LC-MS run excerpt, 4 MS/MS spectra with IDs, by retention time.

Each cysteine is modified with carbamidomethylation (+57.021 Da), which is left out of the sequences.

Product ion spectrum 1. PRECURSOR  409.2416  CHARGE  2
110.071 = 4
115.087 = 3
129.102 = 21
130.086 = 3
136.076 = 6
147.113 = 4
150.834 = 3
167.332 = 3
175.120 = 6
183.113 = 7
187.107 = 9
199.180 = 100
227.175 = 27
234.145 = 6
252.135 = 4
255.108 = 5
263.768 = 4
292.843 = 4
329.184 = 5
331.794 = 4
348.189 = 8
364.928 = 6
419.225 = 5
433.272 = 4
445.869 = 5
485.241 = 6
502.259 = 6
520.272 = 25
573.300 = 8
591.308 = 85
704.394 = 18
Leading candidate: LLATANSK
Confidence in the match: 0.99
Precursor error: -2.3 ppm | Bond coverage: 7 of 7 | Measured neutral mass: 816.469 Da
Fragment annotation:
- 129.102: y1-H2O
- 130.086: y1-NH3
- 147.113: y1
- 199.180: a2
- 227.175: b2
- 234.145: y2
- 348.189: y3
- 419.225: y4
- 502.259: y5-H2O
- 520.272: y5
- 573.300: y6-H2O
- 591.308: y6
- 704.394: y7

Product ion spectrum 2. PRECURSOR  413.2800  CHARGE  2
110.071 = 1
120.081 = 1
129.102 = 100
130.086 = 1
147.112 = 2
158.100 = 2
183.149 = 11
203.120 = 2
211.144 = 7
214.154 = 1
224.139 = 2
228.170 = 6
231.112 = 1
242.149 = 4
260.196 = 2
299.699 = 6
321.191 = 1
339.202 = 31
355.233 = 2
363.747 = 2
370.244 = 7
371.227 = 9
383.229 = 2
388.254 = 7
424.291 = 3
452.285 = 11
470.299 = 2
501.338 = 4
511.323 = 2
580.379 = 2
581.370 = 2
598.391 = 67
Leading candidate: VKPIQLK
Confidence in the match: 0.99
Precursor error: -3.5 ppm | Bond coverage: 6 of 6 | Measured neutral mass: 824.545 Da
Fragment annotation:
- 129.102: y1-H2O
- 130.086: y1-NH3
- 147.112: y1
- 211.144: b2-NH3
- 228.170: b2
- 260.196: y2
- 299.699: y5(2+)
- 339.202: PIQ internal
- 355.233: y6-NH3(2+)
- 363.747: y6(2+)
- 370.244: y3-H2O
- 371.227: y3-NH3
- 388.254: y3
- 452.285: PIQL internal
- 501.338: y4
- 581.370: y5-NH3
- 598.391: y5

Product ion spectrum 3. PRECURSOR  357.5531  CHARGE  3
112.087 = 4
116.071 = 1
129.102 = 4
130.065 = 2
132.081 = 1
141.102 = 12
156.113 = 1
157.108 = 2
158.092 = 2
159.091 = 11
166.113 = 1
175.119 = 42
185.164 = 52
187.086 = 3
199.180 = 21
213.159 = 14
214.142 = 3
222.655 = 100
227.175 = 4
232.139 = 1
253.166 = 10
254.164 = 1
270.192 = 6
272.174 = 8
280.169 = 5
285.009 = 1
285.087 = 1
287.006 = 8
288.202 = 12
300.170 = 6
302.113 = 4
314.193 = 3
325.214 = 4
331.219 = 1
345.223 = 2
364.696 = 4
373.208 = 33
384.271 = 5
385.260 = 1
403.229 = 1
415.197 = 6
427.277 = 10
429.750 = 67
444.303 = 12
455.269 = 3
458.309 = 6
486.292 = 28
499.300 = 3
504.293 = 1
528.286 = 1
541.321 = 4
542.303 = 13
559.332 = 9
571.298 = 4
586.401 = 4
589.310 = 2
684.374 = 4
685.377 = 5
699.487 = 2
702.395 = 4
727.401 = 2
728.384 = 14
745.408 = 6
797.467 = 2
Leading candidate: VLIWN(deam)IRR
Confidence in the match: 0.99
Precursor error: -2.0 ppm | Bond coverage: 7 of 7 | Measured neutral mass: 1069.637 Da
Fragment annotation:
- 112.087: imm. R-NH3
- 157.108: y1-H2O
- 158.092: y1-NH3
- 159.091: imm. W
- 166.113: y2(2+)
- 175.119: y1
- 185.164: a2
- 199.180: LI-CO internal
- 213.159: b2
- 214.142: y3-NH3(2+)
- 222.655: y3(2+)
- 227.175: LI internal
- 270.192: IR internal
- 272.174: IW-CO internal
- 280.169: y4(2+)
- 300.170: IW internal
- 302.113: WN(deam) internal
- 314.193: y2-NH3
- 331.219: y2
- 364.696: y5-NH3(2+)
- 373.208: y5(2+)
- 415.197: IWN(deam) internal
- 427.277: y3-NH3
- 429.750: y6(2+)
- 444.303: y3
- 486.292: y7(2+)
- 541.321: y4-H2O
- 542.303: y4-NH3
- 559.332: y4
- 571.298: WN(deam)IR internal
- 728.384: y5-NH3
- 745.408: y5

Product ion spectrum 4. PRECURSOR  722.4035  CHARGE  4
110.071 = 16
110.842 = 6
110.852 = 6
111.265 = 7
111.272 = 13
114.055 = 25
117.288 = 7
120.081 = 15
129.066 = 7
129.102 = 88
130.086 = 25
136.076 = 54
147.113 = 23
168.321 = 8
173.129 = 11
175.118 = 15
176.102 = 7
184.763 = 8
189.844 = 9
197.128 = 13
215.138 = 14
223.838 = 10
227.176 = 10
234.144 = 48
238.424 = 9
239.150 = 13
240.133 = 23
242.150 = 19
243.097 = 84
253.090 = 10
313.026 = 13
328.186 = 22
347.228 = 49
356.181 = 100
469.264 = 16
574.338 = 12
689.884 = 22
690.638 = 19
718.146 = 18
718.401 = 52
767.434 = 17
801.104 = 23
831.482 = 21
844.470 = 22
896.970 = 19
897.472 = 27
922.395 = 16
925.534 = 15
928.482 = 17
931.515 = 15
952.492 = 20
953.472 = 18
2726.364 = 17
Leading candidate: (ac)-AELIQKKLQGEVEKYQQLQKDLSK
Confidence in the match: 0.90
Precursor error: -0.5 ppm | Bond coverage: 11 of 23 | Measured neutral mass: 2885.585 Da
Fragment annotation:
- 114.055: b1
- 129.102: y1-H2O
- 130.086: y1-NH3
- 136.076: imm. Y
- 147.113: y1
- 227.176: LI internal
- 234.144: y2
- 242.150: IQ internal
- 243.097: b2
- 328.186: a3
- 347.228: y3
- 356.181: b3
- 469.264: b4
- 689.884: y11(2+)
- 718.146: precursor-NH3(4+)
- 718.401: y6
- 831.482: y7
- 844.470: y21(3+)
- 896.970: y15(2+)
- 897.472: y15(2+) iso1
- 952.492: y16-NH3(2+)

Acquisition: The sample under study is from Homo sapiens. Proteolytic enzyme: trypsin. Tandem mass spectra were obtained by HCD.